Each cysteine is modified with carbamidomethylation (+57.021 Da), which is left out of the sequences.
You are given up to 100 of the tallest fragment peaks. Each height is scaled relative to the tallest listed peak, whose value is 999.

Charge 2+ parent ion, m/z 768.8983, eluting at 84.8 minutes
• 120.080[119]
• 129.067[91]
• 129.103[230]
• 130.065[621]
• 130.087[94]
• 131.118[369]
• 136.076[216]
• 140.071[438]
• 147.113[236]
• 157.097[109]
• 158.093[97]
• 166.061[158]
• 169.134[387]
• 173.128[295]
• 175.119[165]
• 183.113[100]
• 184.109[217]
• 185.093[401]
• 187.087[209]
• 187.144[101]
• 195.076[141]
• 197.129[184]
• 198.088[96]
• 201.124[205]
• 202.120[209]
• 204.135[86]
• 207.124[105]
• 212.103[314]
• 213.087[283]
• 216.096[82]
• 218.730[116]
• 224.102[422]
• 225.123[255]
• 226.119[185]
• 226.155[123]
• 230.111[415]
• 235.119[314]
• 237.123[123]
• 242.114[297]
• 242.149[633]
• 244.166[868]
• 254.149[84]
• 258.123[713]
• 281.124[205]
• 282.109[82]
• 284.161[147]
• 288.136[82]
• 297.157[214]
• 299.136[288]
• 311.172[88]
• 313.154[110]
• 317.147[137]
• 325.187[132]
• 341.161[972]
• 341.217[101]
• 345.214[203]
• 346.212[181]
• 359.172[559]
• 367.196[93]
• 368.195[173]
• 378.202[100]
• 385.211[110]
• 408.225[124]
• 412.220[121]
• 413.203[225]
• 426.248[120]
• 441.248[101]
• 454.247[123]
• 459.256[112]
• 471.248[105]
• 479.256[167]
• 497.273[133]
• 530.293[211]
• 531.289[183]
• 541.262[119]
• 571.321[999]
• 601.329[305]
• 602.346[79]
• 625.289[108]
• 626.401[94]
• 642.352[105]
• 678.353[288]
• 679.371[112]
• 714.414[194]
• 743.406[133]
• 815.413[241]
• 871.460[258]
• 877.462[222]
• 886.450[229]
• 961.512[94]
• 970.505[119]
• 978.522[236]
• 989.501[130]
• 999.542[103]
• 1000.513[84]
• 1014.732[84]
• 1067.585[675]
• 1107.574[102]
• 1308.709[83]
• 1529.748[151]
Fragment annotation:
147.113  y1
244.166  y2
345.214  y3
459.256  y4
530.293  y5
601.329  y6
714.414  y7
978.522  y9
1107.574  y10
230.111  b2
317.147  b3
129.103  y1-H2O
130.087  y1-NH3
226.155  y2-H2O
441.248  y4-H2O
961.512  y9-NH3
212.103  b2-H2O
213.087  b2-NH3
299.136  b3-H2O
412.220  b4-H2O
413.203  b4-NH3
541.262  b5-H2O
989.501  b9-H2O
202.120  a2
378.202  internal TYL
136.076  imm. Y
Putative IDs:
* QTSLETYLAANTPK | very high
Theoretical neutral mass: 1535.7831 Da; Error: -0.7 ppm; Explained intensity: 26%; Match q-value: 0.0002; Protein: Formate dehydrogenase-O, major subunit (fdoG, B4F0S4); Organism: Proteus mirabilis; Observed mass: 1535.782 Da; Residues the ladder does not order: Q1-T2, T6-Y7

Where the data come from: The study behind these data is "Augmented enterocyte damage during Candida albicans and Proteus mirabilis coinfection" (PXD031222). The study's record names Candida albicans and Proteus mirabilis HI4320. Sample details: strain: HI4320; medium: KBM cell culture medium; treatment: none (unconditioned medium); time: 5 h. Proteolytic enzyme: trypsin. Acquired on Q Exactive HF.